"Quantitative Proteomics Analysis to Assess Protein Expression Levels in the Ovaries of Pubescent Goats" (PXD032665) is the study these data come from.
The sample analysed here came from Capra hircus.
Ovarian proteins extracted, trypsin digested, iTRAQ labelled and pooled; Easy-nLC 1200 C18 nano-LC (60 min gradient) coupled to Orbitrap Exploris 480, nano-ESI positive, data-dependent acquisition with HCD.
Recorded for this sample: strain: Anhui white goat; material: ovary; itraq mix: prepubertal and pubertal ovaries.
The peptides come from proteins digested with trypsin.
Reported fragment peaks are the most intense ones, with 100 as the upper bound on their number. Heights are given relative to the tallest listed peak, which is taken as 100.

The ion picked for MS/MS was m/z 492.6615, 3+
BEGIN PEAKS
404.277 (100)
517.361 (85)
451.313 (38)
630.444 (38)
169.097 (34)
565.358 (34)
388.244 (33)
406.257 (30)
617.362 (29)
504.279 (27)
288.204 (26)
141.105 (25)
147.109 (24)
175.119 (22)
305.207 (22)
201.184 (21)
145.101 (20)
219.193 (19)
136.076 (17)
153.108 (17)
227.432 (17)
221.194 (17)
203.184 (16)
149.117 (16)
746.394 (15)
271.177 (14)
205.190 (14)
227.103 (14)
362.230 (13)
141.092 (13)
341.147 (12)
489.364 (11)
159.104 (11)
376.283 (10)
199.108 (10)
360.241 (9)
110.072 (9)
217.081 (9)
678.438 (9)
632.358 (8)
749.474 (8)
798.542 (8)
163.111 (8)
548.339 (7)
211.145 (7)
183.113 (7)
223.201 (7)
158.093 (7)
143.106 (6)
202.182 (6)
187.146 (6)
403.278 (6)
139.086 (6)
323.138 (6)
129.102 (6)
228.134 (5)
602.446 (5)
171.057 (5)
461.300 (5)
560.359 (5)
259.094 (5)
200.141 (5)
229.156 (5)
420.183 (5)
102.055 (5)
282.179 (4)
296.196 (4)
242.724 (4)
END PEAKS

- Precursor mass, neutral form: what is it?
  Subtract 1.00728 from the m/z and multiply the result by 3: 1474.963 Da.

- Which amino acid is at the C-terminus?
  The residue is lysine (K).

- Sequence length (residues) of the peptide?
  The peptide is 8 residues long.

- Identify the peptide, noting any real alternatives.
  (itraq8)-VLLPAINK(itraq8)
Reliability: 99%
Not ruled out: none

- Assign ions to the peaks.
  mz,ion
282.179,int. LPA
305.207,cleaved tag
376.283,a1
404.277,b1
451.313,y1
489.364,a2
517.361,b2
565.358,y2
602.446,a3
630.444,b3
678.438,y3
749.474,y4

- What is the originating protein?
  HEAT repeat-containing protein 1 (HEATR1, A0A452FSC8), residues 1818 to 1825; it is shared, with other genes numbering 1.

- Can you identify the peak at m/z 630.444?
  Peak at m/z 630.444, assigned b3: the first 3 residues (VLL), charge 1+.